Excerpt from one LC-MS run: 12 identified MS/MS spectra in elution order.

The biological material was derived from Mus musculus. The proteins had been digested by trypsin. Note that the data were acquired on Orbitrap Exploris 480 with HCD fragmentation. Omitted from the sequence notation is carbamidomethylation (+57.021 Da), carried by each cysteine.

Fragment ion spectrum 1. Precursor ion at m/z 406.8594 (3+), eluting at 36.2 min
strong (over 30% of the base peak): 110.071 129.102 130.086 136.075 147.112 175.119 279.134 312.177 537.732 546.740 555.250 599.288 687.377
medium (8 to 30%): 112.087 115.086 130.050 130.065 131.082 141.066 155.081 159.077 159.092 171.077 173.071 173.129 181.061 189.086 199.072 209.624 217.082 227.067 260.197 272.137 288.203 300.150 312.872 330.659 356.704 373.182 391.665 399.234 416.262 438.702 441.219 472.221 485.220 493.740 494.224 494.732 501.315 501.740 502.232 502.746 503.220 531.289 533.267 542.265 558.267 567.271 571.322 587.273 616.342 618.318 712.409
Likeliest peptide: GREEESDQIR
ID confidence: good
Mass error: -6.0 ppm
Intensity explained: 15%
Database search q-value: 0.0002
Precursor neutral mass: 1217.556 Da
Explained peaks: 112.087 imm(R-NH3) | 175.119 y1 | 288.203 y2 | 399.234 y3-NH3 | 416.262 y3 | 438.702 y7^2 | 472.221 b4 | 494.224 y8-H2O^2 | 503.220 y8^2 | 531.289 y4 | 618.318 y5

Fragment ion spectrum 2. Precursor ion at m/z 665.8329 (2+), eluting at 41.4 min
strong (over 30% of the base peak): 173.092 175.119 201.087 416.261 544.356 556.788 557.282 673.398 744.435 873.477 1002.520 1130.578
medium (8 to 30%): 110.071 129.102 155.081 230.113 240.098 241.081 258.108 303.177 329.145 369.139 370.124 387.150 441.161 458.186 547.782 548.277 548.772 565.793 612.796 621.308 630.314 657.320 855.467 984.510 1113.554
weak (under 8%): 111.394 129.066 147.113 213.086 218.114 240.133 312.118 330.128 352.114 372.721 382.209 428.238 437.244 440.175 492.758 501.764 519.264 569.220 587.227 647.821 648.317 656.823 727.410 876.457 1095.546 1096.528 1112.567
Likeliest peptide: AEQEEAEKLQR
ID confidence: firm
Mass error: -0.9 ppm
Intensity explained: 85%
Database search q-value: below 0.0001
Organism: Mus musculus
Precursor neutral mass: 1329.651 Da
Explained peaks: 173.092 a2 | 175.119 y1 | 201.087 b2 | 230.113 internal EQ-CO | 240.098 internal EQ-H2O | 258.108 internal EQ | 303.177 y2 | 312.118 b3-NH3 | 329.145 b3 | 330.128 internal EEA | 369.139 internal EQE-H2O | 372.721 y6^2 | 387.150 internal EQE | 416.261 y3 | 428.238 y7-H2O^2 | 437.244 y7^2 | 440.175 b4-H2O | 441.161 b4-NH3 | 458.186 b4 | 492.758 y8-H2O^2 | 501.764 y8^2 | 544.356 y4 | 556.788 y9-H2O^2 | 557.282 y9-NH3^2 | 565.793 y9^2 | 569.220 b5-H2O | 587.227 b5 | 621.308 y10-H2O^2 | 630.314 y10^2 | 656.823 precursor-H2O^2 | 657.320 precursor-NH3^2 | 673.398 y5 | 727.410 y6-NH3 | 744.435 y6 | 855.467 y7-H2O | 873.477 y7 | 984.510 y8-H2O | 1002.520 y8 | 1112.567 y9-H2O | 1113.554 y9-NH3 | 1130.578 y9

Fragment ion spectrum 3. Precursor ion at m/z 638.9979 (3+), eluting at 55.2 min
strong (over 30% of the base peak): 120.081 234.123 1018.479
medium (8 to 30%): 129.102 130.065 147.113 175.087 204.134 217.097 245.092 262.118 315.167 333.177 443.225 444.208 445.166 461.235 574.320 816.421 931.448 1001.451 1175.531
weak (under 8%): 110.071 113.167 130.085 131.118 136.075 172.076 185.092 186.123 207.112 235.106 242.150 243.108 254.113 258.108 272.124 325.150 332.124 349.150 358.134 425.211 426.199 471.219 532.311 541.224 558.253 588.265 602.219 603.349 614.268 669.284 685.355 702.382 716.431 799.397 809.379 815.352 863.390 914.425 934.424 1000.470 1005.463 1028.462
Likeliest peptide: LQQQSSQAAQELAAEKGK
ID confidence: good
Mass error: -4.6 ppm
Intensity explained: 10%
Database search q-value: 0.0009
Organism: Mus musculus
Precursor neutral mass: 1913.972 Da
Explained peaks: 129.102 y1-H2O | 130.085 y1-NH3 | 147.113 y1 | 186.123 y2-H2O | 204.134 y2 | 242.150 b2 | 532.311 y5 | 603.349 y6 | 716.431 y7

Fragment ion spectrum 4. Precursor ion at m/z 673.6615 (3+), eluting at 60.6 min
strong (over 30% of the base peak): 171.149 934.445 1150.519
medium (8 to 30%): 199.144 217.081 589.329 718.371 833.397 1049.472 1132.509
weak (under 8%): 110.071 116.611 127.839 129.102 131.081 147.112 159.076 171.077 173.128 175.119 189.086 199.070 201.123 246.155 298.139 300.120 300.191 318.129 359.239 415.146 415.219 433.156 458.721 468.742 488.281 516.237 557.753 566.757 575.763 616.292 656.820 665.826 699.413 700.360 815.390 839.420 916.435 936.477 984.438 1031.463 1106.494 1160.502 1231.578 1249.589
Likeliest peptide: ASTSLANHSDVPNQYSTVK
ID confidence: good
Mass error: -3.9 ppm
Intensity explained: 3%
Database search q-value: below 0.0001
Organism: Mus musculus
Precursor neutral mass: 2017.963 Da
Explained peaks: 110.071 imm(H) | 129.102 y1-H2O | 131.081 a2 | 147.112 y1 | 159.076 b2 | 468.742 y8^2 | 839.420 y7 | 936.477 y8 | 984.438 b10

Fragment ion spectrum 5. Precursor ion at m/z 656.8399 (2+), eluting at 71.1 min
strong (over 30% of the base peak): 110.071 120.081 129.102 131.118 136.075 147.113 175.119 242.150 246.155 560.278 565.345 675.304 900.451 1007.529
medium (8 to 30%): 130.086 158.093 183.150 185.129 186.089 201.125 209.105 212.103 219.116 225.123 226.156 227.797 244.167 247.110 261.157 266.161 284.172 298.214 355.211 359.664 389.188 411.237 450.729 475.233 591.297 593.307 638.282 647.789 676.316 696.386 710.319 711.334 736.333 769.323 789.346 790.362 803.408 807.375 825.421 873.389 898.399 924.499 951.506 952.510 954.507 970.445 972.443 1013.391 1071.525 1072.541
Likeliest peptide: LQM[Oxidation]VEMPLAHK
ID confidence: firm
Mass error: -2.0 ppm
Intensity explained: 39%
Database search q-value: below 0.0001
Organism: Mus musculus
Precursor neutral mass: 1311.665 Da
Explained peaks: 110.071 imm(H) | 129.102 y1-H2O | 130.086 y1-NH3 | 147.113 y1 | 225.123 b2-NH3 | 242.150 b2 | 266.161 y2-H2O | 284.172 y2 | 355.211 y3 | 389.188 b3 | 565.345 y5 | 591.297 y10-H2O^2 | 696.386 y6 | 825.421 y7 | 924.499 y8 | 1007.529 y9-CH4SO | 1071.525 y9

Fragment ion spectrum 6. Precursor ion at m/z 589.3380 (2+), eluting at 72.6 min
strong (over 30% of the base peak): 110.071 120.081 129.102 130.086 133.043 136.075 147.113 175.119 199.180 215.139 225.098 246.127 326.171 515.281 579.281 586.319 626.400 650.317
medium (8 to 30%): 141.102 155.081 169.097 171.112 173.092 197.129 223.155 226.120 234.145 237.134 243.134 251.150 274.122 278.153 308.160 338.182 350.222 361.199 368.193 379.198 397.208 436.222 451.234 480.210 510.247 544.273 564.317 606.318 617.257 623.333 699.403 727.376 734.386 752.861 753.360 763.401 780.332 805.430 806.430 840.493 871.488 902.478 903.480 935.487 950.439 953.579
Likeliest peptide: SHLVDPQILR
ID confidence: good
Mass error: -0.1 ppm
Intensity explained: 19%
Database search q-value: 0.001
Organism: Mus musculus
Precursor neutral mass: 1176.661 Da
Explained peaks: 110.071 imm(H) | 175.119 y1 | 225.098 b2 | 338.182 b3 | 626.400 y5 | 840.493 y7 | 953.579 y8
Looks chimeric with: CIVHIHTPAGAAVSAMK [z=3] - 147.113 y1 | 274.122 b2 | 278.153 y2 | 436.222 y4 | 510.247 b4 | 623.333 b5 | 734.386 y8 | 902.478 y10

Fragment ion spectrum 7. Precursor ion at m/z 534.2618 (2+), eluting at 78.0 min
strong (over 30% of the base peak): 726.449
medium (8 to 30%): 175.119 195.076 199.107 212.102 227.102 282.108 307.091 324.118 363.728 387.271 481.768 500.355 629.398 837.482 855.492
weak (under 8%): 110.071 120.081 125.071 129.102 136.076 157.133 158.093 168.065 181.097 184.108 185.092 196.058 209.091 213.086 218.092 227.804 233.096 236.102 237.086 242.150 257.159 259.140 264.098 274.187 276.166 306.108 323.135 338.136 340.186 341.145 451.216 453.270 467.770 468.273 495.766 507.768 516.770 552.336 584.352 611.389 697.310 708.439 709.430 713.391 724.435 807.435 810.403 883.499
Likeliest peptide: MEDAVTFVR
ID confidence: good
Mass error: -2.5 ppm
Intensity explained: 8%
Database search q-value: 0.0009
Organism: Mus musculus
Precursor neutral mass: 1066.509 Da
Explained peaks: 120.081 imm(F) | 158.093 y1-NH3 | 175.119 y1 | 233.096 a2 | 257.159 y2-NH3 | 274.187 y2 | 807.435 y7
Looks chimeric with: NPEPELLVR [z=2] - 212.102 b2 | 341.145 b3 | 387.271 y3 | 500.355 y4 | 629.398 y5 | 726.449 y6 | 855.492 y7

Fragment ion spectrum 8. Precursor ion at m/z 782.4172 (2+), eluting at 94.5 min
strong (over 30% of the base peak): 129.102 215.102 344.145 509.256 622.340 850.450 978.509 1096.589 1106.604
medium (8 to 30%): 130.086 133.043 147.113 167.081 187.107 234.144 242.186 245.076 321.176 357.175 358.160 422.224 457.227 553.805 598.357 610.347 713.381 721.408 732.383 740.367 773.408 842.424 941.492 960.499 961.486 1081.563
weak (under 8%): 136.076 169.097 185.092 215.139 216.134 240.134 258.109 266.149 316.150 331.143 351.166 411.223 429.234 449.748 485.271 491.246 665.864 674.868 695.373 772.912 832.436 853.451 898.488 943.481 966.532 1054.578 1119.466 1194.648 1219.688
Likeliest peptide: [Acetyl]-AAPSVPTPLYGHVGR
ID confidence: good
Mass error: -0.4 ppm
Intensity explained: 5%
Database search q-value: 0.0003
Precursor neutral mass: 1562.820 Da
Explained peaks: 136.076 imm(Y) | 167.081 b2-H2O | 185.092 b2 | 351.166 b4-H2O | 449.748 y8^2 | 773.408 precursor-H2O^2 | 898.488 y8
Looks chimeric with: ELKIDIIPNPQER [z=2] - 740.367 y6 | 853.451 y7 | 966.532 y8 | 1081.563 y9 | 1194.648 y10

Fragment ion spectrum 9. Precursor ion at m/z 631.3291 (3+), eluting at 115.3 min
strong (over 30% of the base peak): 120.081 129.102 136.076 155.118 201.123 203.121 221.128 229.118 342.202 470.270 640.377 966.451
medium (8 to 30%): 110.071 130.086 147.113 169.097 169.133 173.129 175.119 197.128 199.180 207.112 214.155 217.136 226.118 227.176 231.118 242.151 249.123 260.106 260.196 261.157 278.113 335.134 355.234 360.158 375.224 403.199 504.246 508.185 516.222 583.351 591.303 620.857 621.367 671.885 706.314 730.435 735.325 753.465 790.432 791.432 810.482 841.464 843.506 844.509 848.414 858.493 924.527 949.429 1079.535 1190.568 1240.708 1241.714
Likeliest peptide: VMLDLLQIPYDKSDNK
ID confidence: good
Mass error: -5.6 ppm
Intensity explained: 34%
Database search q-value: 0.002
Organism: Mus musculus
Precursor neutral mass: 1890.965 Da
Explained peaks: 129.102 y1-H2O | 130.086 y1-NH3 | 136.076 imm(Y) | 147.113 y1 | 203.121 a2 | 231.118 b2 | 261.157 y2 | 342.202 internal LDL | 355.234 internal LLQ | 360.158 internal MLD | 504.246 internal PYDK | 591.303 y5 | 949.429 y8-NH3 | 966.451 y8 | 1079.535 y9 | 1190.568 y10-NH3
Looks chimeric with: MQQQLDEYQELLDIK [z=3] - 260.106 b2 | 260.196 y2 | 375.224 y3 | 516.222 b4 | 730.435 y6 | 858.493 y7

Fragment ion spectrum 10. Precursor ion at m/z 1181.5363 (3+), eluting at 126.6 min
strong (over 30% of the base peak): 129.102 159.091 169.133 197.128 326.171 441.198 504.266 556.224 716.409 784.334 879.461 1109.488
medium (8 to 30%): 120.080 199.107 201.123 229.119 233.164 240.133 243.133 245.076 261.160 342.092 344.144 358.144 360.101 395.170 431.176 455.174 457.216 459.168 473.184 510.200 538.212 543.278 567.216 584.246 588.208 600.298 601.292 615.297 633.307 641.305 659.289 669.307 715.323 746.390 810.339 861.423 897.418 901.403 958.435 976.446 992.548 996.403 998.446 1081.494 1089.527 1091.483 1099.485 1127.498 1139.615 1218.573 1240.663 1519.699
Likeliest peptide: EPWDGKDGELPVEDDIDLSDVELDDLEKDEL
ID confidence: good
Mass error: -3.5 ppm
Intensity explained: 49%
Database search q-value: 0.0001
Organism: Mus musculus
Precursor neutral mass: 3541.587 Da
Explained peaks: 159.091 imm(W) | 199.107 a2 | 243.133 y2-H2O | 326.171 internal PVE | 342.092 internal EDD-H2O | 344.144 internal VED | 360.101 internal EDD | 395.170 b3-H2O | 431.176 internal DLSD | 441.198 internal PVED | 459.168 internal VEDD | 473.184 internal EDDI | 504.266 y4 | 510.200 b4-H2O | 556.224 internal PVEDD | 567.216 b5-H2O | 615.297 y5-H2O | 633.307 y5 | 669.307 internal PVEDDI | 746.390 y6 | 810.339 b7-H2O | 861.423 y7 | 958.435 y8-H2O | 976.446 y8 | 996.403 b9-H2O | 1089.527 y9 | 1109.488 b10-H2O | 1127.498 b10 | 1218.573 y10 | 1519.699 y13
Looks chimeric with: FISGSMAGATAQTFIYPMEVLK [z=2] - 261.160 b2 | 879.461 y7 | 992.548 y8 | 1139.615 y9 | 1240.663 y10

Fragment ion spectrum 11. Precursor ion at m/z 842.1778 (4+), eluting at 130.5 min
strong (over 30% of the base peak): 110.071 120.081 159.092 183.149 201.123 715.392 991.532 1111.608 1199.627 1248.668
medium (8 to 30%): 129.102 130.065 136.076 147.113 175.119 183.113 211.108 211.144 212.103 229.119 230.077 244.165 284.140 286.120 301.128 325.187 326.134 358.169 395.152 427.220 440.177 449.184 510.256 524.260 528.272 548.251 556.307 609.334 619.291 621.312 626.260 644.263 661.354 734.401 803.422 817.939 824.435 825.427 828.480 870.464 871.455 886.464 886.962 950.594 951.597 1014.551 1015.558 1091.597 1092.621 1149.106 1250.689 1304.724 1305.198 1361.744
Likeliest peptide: EVDNWNPLTDTVPIHSWIHPWLPLMQAR
ID confidence: firm
Mass error: +0.2 ppm
Intensity explained: 67%
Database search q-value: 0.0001
Organism: Mus musculus
Precursor neutral mass: 3364.682 Da
Explained peaks: 110.071 imm(H) | 159.092 imm(W) | 175.119 y1 | 183.149 internal PL-CO | 201.123 a2 | 211.108 b2-H2O | 211.144 internal PL | 212.103 internal NP | 229.119 b2 | 230.077 internal DN | 284.140 internal PW | 301.128 internal NW | 325.187 internal NPL | 326.134 b3-H2O | 427.220 internal PLTD | 440.177 b4-H2O | 524.260 internal IHSW | 556.307 y9^2 | 621.312 internal PIHSW | 626.260 b5-H2O | 644.263 b5 | 661.354 y16^3 | 715.392 y6 | 734.401 internal PIHSWI | 817.939 y13^2 | 828.480 y7 | 886.464 y14^2 | 886.962 y14^2+i | 991.532 y16^2 | 1014.551 y8 | 1091.597 y18^2 | 1111.608 y9 | 1149.106 y19^2 | 1199.627 y20^2 | 1248.668 y10 | 1361.744 y11

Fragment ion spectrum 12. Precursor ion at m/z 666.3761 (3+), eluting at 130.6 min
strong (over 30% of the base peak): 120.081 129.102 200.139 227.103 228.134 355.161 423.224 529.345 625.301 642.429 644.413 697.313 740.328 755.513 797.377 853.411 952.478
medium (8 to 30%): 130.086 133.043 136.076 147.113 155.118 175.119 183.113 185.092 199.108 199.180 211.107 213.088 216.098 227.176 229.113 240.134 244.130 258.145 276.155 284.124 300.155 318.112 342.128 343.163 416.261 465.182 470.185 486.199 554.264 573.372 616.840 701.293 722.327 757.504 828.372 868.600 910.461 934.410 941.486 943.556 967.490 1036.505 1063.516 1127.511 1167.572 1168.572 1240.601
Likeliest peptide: NMKIPEDILGEIAVSIVR
ID confidence: good
Mass error: +1.9 ppm
Intensity explained: 8%
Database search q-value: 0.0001
Organism: Mus musculus
Precursor neutral mass: 1996.106 Da
Explained peaks: 175.119 y1 | 573.372 y5 | 644.413 y6 | 757.504 y7 | 941.486 b8 | 943.556 y9 | 1240.601 b11
Looks chimeric with: NLDPEQMSQVLDAMFEK [z=3] - 147.113 y1 | 228.134 b2 | 276.155 y2 | 343.163 b3 | 423.224 y3 | 554.264 y4 | 625.301 y5 | 697.313 b6 | 740.328 y6 | 853.411 y7 | 952.478 y8 | 1167.572 y10